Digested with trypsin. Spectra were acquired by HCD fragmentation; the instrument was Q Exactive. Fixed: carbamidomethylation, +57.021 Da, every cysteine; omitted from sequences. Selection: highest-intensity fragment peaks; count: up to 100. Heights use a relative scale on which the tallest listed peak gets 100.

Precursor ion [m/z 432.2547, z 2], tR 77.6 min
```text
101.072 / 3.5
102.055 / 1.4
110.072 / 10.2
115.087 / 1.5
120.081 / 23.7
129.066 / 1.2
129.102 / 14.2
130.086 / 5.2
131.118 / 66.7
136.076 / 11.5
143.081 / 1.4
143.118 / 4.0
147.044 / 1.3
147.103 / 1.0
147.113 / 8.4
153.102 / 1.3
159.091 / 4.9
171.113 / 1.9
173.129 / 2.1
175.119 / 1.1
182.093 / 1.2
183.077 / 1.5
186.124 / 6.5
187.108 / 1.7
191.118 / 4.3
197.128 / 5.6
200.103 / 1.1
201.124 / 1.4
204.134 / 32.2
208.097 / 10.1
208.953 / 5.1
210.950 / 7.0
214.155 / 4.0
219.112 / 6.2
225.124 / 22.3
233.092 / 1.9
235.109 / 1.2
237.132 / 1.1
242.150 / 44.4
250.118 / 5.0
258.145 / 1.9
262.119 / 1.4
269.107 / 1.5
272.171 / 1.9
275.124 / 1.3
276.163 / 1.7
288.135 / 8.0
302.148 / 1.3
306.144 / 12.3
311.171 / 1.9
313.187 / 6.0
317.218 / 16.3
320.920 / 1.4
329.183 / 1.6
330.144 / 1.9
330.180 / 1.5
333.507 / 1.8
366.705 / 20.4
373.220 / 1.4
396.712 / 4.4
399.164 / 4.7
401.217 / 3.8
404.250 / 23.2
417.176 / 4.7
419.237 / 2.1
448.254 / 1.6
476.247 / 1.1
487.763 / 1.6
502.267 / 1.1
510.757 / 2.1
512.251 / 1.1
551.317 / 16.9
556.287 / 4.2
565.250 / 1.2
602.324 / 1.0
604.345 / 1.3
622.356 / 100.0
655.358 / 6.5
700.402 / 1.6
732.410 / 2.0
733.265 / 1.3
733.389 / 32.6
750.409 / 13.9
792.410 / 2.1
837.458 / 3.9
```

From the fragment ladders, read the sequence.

The precursor ion at m/z 432.2547 carries charge 2+, so its neutral mass is 862.495 Da.

Series: y; read from: C-terminus; start: water plus a proton (19.018):
y1 147.113: +128.095 = K
y2 204.134: +57.021 = G
y3 317.218: +113.084 = L/I
y4 404.250: +87.032 = S
y5 551.317: +147.067 = F
y6 622.356: +71.039 = A
y7 750.409: +128.053 = Q
Intact peptide (MH+) less the final y ion: 113.09 = L/I

b fragments, read from the N-terminus, starting with one proton (1.007):
b2 242.150: +241.143 = a gap that could be L/I + Q
b3 313.187: +71.037 = A

Match = LQAFSLGK, mass (calc.) = 862.491 Da. The ladders do not distinguish L from I.

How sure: confident, 99%
Peak assignments:
- 101.072: imm Q
- 120.081: imm F
- 129.102: y1-H2O
- 130.086: y1-NH3
- 143.118: internal LG-CO
- 147.113: y1
- 171.113: internal LG
- 173.129: internal SL-CO
- 186.124: y2-H2O
- 187.108: y2-NH3
- 191.118: internal AF-CO
- 200.103: internal QA
- 201.124: internal SL
- 204.134: y2
- 214.155: a2
- 219.112: internal AF
- 225.124: b2-NH3
- 235.109: internal FS
- 242.150: b2
- 258.145: internal SLG
- 276.163: y5++
- 288.135: internal AFS-H2O
- 306.144: internal AFS
- 313.187: b3
- 317.218: y3
- 366.705: y7-H2O++
- 404.250: y4
- 551.317: y5
- 604.345: y6-H2O
- 622.356: y6
- 732.410: y7-H2O
- 733.389: y7-NH3
- 750.409: y7